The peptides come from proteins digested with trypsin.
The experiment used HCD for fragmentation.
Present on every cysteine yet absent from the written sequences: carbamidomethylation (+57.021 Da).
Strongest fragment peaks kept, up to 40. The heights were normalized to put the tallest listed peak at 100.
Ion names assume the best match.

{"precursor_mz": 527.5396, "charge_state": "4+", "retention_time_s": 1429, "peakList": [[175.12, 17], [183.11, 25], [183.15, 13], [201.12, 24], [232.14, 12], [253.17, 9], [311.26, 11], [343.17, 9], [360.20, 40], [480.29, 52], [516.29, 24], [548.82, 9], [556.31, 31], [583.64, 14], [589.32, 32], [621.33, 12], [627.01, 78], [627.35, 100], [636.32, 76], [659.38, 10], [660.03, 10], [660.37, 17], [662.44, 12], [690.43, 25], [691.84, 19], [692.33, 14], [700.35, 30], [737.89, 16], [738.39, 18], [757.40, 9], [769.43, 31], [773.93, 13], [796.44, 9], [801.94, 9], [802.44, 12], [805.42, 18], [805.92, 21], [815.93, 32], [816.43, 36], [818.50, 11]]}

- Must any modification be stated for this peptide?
  No, there is none to report.

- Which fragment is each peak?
  y1 = 175.12, a2 = 201.12, y2 = 232.14, y3-NH3 = 343.17, y3 = 360.20, b4-H2O = 480.29, y5 = 516.29, y10(2+) = 556.31, y15(3+) = 589.32, y16(3+) = 627.01, y16(3+) iso1 = 627.35, y11(2+) = 636.32, y17(3+) = 660.03, y17(3+) iso1 = 660.37, b6-H2O = 690.43, y12-NH3(2+) = 691.84, y12(2+) = 700.35, b12-H2O(2+) = 737.89, b12-H2O(2+) iso1 = 738.39, y8 = 769.43, y14(2+) = 805.42, y14(2+) iso1 = 805.92, b14-H2O(2+) = 815.93, b14-NH3(2+) = 816.43

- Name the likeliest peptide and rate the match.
  #1 EVLRPLQCWRPGVGVQGR (near certain, 99%)

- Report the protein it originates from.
  Sphingosine 1-phosphate receptor 2 (S1PR2, O95136), residues 298 to 315.

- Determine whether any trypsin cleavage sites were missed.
  Count: 0.

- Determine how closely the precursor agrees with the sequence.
  The calculated value is m/z 527.5390, and the resulting error is +1.1 ppm.

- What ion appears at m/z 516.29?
  The ion at m/z 516.29 is y5, corresponding to the last 5 residues (GVQGR), charge 1+.